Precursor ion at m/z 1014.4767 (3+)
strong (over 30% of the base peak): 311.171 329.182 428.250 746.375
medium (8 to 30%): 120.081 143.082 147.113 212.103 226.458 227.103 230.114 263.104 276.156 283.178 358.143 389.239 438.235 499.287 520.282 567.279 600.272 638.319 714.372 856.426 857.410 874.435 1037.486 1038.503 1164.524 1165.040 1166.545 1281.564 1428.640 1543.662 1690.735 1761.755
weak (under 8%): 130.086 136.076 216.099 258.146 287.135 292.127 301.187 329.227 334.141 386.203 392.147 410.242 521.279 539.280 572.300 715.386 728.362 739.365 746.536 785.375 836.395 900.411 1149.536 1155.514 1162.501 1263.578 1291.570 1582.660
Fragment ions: immonium F (120.08); y1-NH3 (130.09); immonium Y (136.08); b1 (143.08); y1 (147.11); b2-H2O (212.10); internal NT (216.10); internal PE (227.10); b2 (230.11); y2-H2O (258.15); internal FD (263.10); y2 (276.16); internal ANT (287.14); internal YQ (292.13); a3 (301.19); b3-H2O (311.17); b3 (329.18); internal AFD (334.14); internal PEM (358.14); internal VANT (386.20); y3 (389.24); internal FDE (392.15); b4-H2O (410.24); b4 (428.25); internal PSGPV (438.24); b5 (499.29); y4 (520.28); internal PSGPVE (567.28); internal PEMLE (600.27); b7 (714.37); y6-H2O (728.36); y6 (746.38); y7-H2O (856.43); y7-NH3 (857.41); y7 (874.44); y8 (1037.49); y20-H2O²⁺ (1155.51); y20²⁺ (1164.52); y9 (1166.55); y10 (1281.56); y11 (1428.64); y12 (1543.66); y13 (1690.74); y14 (1761.76)
Ranking:
#1 [Carbamyl]-VSVVANTPSGPVEAFDFDEYQPEMLEK	very likely, 90%
Mods: carbamylation on the N-terminus
Theoretical neutral mass: 3040.4012 Da
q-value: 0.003
Source protein: Collagen alpha-3(VI) chain (COL6A3, P12111)
Location: 1887-1913
Measured neutral mass: 3040.408 Da
Stretches of unproven order: N6-T7, P8-E13, P22-E23

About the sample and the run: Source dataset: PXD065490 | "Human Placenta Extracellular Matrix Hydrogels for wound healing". The analysed material came from Homo sapiens. Conditions of this sample: material: decellularized placental extracellular matrix. The sample was digested using trypsin. Note that the instrument was Orbitrap Exploris 480.